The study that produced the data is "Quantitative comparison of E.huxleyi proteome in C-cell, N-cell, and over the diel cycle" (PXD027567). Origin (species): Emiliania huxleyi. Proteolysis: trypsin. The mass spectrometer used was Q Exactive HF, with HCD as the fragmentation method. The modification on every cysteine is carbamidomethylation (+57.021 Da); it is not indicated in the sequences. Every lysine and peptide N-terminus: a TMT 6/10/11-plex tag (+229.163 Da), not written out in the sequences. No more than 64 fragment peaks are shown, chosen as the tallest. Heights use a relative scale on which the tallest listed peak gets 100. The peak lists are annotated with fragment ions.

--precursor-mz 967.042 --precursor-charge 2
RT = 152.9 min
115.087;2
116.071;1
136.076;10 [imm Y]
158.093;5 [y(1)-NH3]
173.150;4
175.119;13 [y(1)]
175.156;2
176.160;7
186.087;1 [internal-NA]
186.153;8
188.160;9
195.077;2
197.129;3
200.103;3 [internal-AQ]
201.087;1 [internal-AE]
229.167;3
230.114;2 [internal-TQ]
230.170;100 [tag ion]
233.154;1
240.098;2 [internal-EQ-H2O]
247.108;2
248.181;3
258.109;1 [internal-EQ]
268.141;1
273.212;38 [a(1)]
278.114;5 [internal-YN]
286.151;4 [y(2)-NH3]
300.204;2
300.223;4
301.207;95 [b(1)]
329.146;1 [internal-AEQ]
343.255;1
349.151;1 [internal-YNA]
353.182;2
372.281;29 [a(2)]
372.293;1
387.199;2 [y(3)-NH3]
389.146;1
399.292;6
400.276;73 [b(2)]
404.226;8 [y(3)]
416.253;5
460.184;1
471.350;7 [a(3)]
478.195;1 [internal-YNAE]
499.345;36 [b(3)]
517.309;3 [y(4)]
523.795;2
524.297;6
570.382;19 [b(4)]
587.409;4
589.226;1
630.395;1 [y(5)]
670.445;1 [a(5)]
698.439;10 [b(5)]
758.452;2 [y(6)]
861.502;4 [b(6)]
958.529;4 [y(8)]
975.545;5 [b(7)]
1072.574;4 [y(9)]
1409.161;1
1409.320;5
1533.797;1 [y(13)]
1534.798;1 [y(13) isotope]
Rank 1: AVVAQYNAEQLITQR, probability 0.99
Chemical formula: C82[13C]4H142N23[15N]O26 | Calculated mass: 1932.0632 Da | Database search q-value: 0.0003 | Protein match: Prohibitin (EMIHUDRAFT_63063, R1FPT0) | Protein positions: 120-134 | Organism: Emiliania huxleyi | Neutral mass: 1932.069 Da